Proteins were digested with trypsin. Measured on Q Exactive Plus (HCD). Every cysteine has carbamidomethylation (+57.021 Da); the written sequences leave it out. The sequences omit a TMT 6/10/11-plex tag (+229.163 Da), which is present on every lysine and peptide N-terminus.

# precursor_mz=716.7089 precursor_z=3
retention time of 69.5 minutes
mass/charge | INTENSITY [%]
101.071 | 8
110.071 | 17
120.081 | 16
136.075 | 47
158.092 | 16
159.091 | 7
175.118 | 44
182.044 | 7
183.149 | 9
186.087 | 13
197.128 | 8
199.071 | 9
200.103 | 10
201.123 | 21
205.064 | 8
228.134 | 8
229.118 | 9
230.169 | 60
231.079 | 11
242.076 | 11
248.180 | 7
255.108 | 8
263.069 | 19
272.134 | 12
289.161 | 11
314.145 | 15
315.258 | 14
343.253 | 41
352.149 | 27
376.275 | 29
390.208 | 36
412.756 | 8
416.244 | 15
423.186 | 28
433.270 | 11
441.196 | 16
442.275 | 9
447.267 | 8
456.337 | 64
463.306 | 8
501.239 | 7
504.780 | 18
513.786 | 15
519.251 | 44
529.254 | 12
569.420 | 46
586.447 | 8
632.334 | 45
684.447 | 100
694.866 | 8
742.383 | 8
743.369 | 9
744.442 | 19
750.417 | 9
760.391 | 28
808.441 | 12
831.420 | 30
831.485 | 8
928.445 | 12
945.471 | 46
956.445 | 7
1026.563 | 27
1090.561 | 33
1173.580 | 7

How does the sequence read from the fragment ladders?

Taking the precursor at m/z 716.7089 with its charge of 3+, we get a neutral mass of 2147.105 Da.

y ions in order from the C-terminus, measured from water plus a proton (19.018):
y1 175.118: +156.100 = R
y2 289.161: +114.043 = N
y3 390.208: +101.047 = T
y4 519.251: +129.043 = E
y5 632.334: +113.083 = L/I
y6 760.391: +128.057 = Q
y8 945.471: +185.080 = a gap consistent with A + N, or G + Q
y10 1173.580: +228.109 = a gap consistent with D + L/I, or E + V, or M + P
Whole peptide (MH+) minus the last y ion: 974.53 = a gap, not read here

With a proton (1.007) as the starting point, the b ladder from the N-terminus reads:
b1 343.253: +342.246 = L/I with the terminal +229.16
b2 456.337: +113.084 = L/I
b3 569.420: +113.083 = L/I
b4 684.447: +115.027 = D
b5 831.485: +147.038 = M(+15.99)
b(n) 1090.561: +259.076 = a gap, not read here

b 831.485 plus y 1173.580 differs from the neutral mass plus two protons by 144.05 = a gap consistent with G + S
b 1090.561 plus y 1173.580 differs from the neutral mass plus two protons by 115.02 = D
b 1090.561 plus y 945.471 differs from the neutral mass plus two protons by 113.09 = L/I

These singly charged ions give only part of the sequence: LLLDM[Oxidation][144.05]DL[185.080]QLETNR. L stands for leucine or isoleucine, which have the same mass.

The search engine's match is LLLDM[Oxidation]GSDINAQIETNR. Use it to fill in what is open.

- GS: calculated 144.053, observed 144.05
- NA: calculated 185.080, observed 185.080
Whole peptide: calculated 2147.110 Da, measured 2147.105.

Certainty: confident, 99%
Assignments:
684.447 b4
456.337 b2
230.169 tag ion
945.471 y8
569.420 b3
632.334 y5
175.118 y1
519.251 y4
343.253 b1
390.208 y3
1090.561 b8
760.391 y6
1026.563 b8-64
201.123 internal LD-28
263.069 internal DM[Oxidation]
158.092 y1-17
314.145 internal NAQ
315.258 a1
186.087 internal NA
272.134 y2-17
928.445 y8-17
289.161 y2
200.103 internal AQ
743.369 y6-17
229.118 internal LD
101.071 imm. Q
742.383 y6-18
205.064 internal M[Oxidation]G
831.485 b5
228.134 internal IN
501.239 y4-18
1173.580 y10